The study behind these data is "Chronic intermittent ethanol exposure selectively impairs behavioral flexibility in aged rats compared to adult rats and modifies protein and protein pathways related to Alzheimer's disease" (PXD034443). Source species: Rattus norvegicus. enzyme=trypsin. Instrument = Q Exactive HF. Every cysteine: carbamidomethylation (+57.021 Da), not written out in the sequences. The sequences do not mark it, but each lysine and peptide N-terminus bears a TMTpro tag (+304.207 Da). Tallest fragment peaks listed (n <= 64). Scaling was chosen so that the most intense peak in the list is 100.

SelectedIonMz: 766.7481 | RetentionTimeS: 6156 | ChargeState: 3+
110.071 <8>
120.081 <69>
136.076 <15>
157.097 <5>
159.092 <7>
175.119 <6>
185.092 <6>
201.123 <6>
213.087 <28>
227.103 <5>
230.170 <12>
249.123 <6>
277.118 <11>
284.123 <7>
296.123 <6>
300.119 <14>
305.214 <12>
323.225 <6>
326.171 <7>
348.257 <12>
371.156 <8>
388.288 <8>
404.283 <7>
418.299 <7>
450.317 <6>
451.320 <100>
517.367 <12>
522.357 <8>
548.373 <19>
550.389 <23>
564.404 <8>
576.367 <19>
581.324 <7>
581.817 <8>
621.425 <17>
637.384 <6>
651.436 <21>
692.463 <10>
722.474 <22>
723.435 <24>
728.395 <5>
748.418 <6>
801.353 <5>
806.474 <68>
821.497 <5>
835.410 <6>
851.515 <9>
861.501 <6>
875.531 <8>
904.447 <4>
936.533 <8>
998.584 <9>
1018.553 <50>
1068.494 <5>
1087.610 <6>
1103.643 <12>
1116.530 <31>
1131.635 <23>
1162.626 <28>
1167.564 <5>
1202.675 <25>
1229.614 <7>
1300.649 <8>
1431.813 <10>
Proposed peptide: TGLFT(ph)PDLAFEATVK (confidence 99%)
Chemical formula: C91[13C]14H167N18[15N]4O32P | Monoisotopic mass: 2297.2205 Da | Mass error: +0.8 ppm | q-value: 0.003 | Neutral mass: 2297.222 Da
Fragment assignments: 451.320 -> y1+ +K | 550.389 -> y2+ +V | 651.436 -> y3+ +T | 722.474 -> y4+ +A | 851.515 -> y5+ +E | 998.584 -> y6+ +F | 576.367 -> b3+ +TGL | 723.435 -> b4+ +F | 904.447 -> b5+ +T(ph) | 1116.530 -> b7+ +PD | 1229.614 -> b8+ +L | 1300.649 -> b9+ +A | 806.474 -> b5-H3PO4+ | 1018.553 -> b7-H3PO4+ | 1131.635 -> b8-H3PO4+ | 1202.675 -> b9-H3PO4+ | 548.373 -> a3+ | 185.092 -> int(PD-CO) | 201.123 -> int(TV) | 213.087 -> int(PD) | 249.123 -> int(FE-CO) | 277.118 -> int(FE) | 326.171 -> int(PDL) | 120.081 -> imm. F | 305.214 -> intact tag